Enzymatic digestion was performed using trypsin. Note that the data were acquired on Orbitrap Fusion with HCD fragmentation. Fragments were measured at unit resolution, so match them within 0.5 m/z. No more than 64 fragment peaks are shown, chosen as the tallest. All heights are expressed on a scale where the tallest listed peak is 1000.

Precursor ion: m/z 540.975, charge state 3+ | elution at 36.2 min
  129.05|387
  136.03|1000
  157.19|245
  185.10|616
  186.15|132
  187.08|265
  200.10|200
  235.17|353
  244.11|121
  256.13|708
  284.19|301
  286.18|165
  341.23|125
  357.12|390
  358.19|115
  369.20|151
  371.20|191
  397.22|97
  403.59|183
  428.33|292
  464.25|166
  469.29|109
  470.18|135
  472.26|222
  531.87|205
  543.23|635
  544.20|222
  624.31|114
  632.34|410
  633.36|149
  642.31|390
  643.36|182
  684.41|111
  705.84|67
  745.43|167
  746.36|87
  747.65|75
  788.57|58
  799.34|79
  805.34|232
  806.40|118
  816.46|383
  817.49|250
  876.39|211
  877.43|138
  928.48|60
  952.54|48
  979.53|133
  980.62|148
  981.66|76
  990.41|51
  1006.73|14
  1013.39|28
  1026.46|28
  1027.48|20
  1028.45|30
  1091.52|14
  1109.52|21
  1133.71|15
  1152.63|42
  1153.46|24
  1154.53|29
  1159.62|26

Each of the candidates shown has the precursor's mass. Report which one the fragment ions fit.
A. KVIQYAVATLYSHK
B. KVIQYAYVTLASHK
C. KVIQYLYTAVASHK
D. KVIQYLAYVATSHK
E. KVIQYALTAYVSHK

D
Looking at matched b and y ions, we get 9 for A, 8 for B, 11 for C, 17 for D and 13 for E.

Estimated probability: 99%
Ions assigned: 284.19: y2, 371.20: y3, 472.26: y4, 543.23: y5, 642.31: y6, 805.34: y7, 403.59: y7(2+), 876.39: y8, 1152.63: y10, 341.23: b3, 469.29: b4, 235.17: b4(2+), 632.34: b5, 745.43: b6, 816.46: b7, 979.53: b8, 129.05: y1-H2O, 624.31: y6-H2O, 200.10: a2, 136.03: immonium Y, 544.20: y5+i, 633.36: b5+i, 643.36: y6+i, 746.36: b6+i, 806.40: y7+i, 817.49: b7+i, 877.43: y8+i, 1153.46: y10+i